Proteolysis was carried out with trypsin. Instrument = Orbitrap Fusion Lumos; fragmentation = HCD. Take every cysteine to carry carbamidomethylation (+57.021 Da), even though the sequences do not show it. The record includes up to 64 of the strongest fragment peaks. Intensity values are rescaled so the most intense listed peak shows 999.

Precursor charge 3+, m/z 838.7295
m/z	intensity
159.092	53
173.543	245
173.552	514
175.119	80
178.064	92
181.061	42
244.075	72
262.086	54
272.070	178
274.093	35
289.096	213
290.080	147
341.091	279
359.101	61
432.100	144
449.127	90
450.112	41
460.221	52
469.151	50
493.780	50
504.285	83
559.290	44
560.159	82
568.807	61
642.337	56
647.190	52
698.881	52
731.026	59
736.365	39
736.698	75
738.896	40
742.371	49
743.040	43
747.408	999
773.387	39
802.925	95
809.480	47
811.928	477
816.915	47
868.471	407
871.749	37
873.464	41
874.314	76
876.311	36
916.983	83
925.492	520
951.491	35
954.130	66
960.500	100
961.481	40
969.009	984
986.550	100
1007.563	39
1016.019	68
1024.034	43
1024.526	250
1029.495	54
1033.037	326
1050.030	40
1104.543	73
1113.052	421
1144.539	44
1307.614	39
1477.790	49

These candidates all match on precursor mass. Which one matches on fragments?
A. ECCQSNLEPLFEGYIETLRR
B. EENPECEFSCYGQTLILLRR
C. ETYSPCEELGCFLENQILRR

Option A. For the b and y ions, the match counts are 15 for A, 1 for B and 1 for C.

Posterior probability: 0.99
Ions assigned: 175.119 [y_1], 262.086 [a_2], 272.070 [b_2-H2O], 289.096 [int(CQ)], 290.080 [b_2], 432.100 [b_3-H2O], 449.127 [int(CCQ)], 450.112 [b_3], 504.285 [y_8++], 560.159 [b_4-H2O], 568.807 [y_9++], 642.337 [y_10++], 647.190 [b_5-H2O], 698.881 [y_11++], 738.896 [y_12-NH3++], 742.371 [y_18+++], 747.408 [y_12++], 802.925 [y_13-H2O++], 811.928 [y_13++], 868.471 [y_14++], 874.314 [b_7-H2O], 916.983 [y_15-NH3++], 925.492 [y_15++], 960.500 [y_16-NH3++], 969.009 [y_16++], 1007.563 [y_8], 1024.034 [y_17-H2O++], 1024.526 [y_17-NH3++], 1033.037 [y_17++], 1104.543 [y_18-NH3++], 1113.052 [y_18++]